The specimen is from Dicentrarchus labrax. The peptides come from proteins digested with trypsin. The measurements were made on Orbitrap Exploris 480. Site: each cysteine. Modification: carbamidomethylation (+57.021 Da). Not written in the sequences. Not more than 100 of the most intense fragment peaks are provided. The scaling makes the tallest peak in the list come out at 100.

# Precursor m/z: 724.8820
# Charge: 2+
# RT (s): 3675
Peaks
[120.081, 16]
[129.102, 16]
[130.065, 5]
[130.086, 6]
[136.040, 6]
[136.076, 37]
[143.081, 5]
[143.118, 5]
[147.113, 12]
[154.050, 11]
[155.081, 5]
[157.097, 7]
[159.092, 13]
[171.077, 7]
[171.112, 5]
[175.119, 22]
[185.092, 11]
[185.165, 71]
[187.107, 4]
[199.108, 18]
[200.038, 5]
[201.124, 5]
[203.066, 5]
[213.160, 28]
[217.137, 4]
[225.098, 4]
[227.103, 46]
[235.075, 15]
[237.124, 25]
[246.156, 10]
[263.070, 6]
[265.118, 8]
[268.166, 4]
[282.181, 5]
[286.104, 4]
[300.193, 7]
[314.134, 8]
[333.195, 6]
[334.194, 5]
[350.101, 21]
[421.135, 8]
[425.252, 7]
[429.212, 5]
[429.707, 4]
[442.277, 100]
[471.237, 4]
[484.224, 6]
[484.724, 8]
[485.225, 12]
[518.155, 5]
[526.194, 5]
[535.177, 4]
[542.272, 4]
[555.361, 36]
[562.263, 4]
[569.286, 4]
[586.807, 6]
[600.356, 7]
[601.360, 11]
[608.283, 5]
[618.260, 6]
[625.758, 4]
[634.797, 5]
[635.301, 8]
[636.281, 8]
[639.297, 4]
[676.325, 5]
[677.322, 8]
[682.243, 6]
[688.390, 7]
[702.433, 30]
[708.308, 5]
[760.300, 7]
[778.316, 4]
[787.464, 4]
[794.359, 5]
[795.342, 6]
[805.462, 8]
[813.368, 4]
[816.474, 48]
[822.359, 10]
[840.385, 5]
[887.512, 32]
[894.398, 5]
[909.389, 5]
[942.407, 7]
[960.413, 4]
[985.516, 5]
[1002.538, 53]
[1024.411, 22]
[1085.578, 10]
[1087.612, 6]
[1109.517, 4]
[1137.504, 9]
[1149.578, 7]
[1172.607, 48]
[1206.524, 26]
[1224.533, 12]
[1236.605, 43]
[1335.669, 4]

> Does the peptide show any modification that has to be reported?
Yes. Modification(s): oxidation on M4.

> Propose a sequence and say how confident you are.
IVSM[+15.9949]DANFLPVAR
Match confidence: firm
Alternatives: -

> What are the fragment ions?
120.081 is immonium F | 143.118 is int. VA-CO | 171.112 is int. VA | 175.119 is y(1) | 185.165 is a(2) | 187.107 is int. VS | 213.160 is b(2) | 235.075 is int. SM[+15.9949] | 246.156 is y(2) | 263.070 is int. M[+15.9949]D | 268.166 is int. PVA | 282.181 is b(3)-H2O | 300.193 is b(3) | 350.101 is int. SM[+15.9949]D | 425.252 is y(4)-NH3 | 429.212 is b(4)-H2O | 442.277 is y(4) | 555.361 is y(5) | 702.433 is y(6) | 816.474 is y(7) | 887.512 is y(8) | 894.398 is b(8) | 985.516 is y(9)-NH3 | 1002.538 is y(9) | 1085.578 is y(10)-CH4SO | 1149.578 is y(10) | 1172.607 is y(11)-CH4SO | 1236.605 is y(11) | 1335.669 is y(12)

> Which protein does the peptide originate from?
Alpha-2-macroglobulin (LOC127362918, A0A8P4G962), residues 145 to 157.

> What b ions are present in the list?
b2, b3 and b8.

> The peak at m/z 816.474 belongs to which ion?
The peak at m/z 816.474 belongs to y(7), i.e. the last 7 residues (NFLPVAR), charge 1+.

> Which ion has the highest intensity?
For m/z 442.277, the assignment is y(4): the last 4 residues (PVAR), charge 1+.